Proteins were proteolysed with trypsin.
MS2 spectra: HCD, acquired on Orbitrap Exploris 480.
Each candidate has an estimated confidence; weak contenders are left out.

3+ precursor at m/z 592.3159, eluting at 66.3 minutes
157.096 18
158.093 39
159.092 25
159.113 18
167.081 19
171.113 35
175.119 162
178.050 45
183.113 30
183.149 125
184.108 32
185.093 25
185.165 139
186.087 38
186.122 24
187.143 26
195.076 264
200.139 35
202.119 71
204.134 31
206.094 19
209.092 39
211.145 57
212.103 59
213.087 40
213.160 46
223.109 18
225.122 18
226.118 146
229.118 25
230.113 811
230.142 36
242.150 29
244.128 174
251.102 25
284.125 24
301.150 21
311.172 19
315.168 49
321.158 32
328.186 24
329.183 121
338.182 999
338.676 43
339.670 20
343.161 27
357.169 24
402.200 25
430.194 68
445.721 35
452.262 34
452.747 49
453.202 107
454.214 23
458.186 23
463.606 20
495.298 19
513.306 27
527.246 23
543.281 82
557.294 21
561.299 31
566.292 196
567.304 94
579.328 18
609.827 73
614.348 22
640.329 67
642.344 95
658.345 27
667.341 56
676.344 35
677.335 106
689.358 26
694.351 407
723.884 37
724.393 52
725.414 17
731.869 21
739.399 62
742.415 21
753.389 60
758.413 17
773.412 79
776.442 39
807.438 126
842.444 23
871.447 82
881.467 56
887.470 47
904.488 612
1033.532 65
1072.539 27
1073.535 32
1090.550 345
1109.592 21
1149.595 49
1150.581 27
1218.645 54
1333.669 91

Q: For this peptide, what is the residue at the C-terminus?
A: R, that is, arginine.

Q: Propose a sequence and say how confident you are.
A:
#1 TQVIN(+0.98)KGEPIQLDYR [very high]

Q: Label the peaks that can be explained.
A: y1-NH3 (158.093) | y1 (175.119) | int(PI-CO) (183.149) | int(VI-CO) (185.165) | int(KG) (186.122) | a2 (202.119) | int(PI) (211.145) | b2-H2O (212.103) | b2-NH3 (213.087) | int(VI) (213.160) | int(IN(+0.98)) (229.118) | b2 (230.113) | int(IQ) (242.150) | int(N(+0.98)K) (244.128) | int(GEP) (284.125) | int(N(+0.98)KG) (301.150) | b3-H2O (311.172) | int(KGE) (315.168) | y2-NH3 (321.158) | int(VIN(+0.98)) (328.186) | b3 (329.183) | y2 (338.182) | y5-H2O(2+) (338.676) | int(N(+0.98)KGE) (430.194) | y7(2+) (452.747) | b5 (557.294) | y4 (566.292) | y10(2+) (609.827) | y11(2+) (667.341) | y5-H2O (676.344) | y5 (694.351) | y12(2+) (723.884) | b7-H2O (724.393) | b7 (742.415) | y13(2+) (773.412) | y6 (807.438) | b8 (871.447) | y7-NH3 (887.470) | y7 (904.488) | y8 (1033.532) | y9-H2O (1072.539) | y9-NH3 (1073.535) | y9 (1090.550) | y10 (1218.645) | y11 (1333.669)

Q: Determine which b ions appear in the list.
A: b2, b3, b5, b7 and b8.

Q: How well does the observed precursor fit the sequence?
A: The computed m/z is 592.3160; the error is therefore -0.1 ppm.

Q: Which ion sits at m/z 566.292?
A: m/z: 566.292 | Ion: y4 | Description: the last 4 residues (LDYR), charge 1+

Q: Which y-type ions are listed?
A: y1, y2, y4, y5, y6, y7, y8, y9, y10, y11, y12 and y13.